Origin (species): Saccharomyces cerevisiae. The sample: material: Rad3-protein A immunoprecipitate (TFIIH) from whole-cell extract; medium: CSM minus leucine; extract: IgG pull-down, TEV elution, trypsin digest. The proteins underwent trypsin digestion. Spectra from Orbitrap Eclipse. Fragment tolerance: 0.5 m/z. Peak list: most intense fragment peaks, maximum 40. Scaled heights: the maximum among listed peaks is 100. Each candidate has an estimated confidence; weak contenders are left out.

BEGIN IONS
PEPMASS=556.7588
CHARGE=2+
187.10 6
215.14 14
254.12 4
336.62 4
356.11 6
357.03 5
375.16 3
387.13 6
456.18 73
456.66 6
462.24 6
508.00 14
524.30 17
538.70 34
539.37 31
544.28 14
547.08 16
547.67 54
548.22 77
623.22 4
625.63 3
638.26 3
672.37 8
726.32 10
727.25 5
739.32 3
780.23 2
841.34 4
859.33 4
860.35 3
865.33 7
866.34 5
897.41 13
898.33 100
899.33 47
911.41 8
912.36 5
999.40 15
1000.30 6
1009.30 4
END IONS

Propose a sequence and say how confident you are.
#1 LTGDYDDVSK: 99%

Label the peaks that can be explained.
mz,ion
187.10,a2
215.14,b2
254.12,b3-H2O
387.13,b4
548.22,prec-H2O++
726.32,y6
727.25,y6 M+1
780.23,b7
841.34,y7
898.33,y8
899.33,y8 M+1
999.40,y9
1000.30,y9 M+1

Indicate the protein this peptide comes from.
Autophagy-related protein 11 (ATG11, Q12527), residues 798 to 807.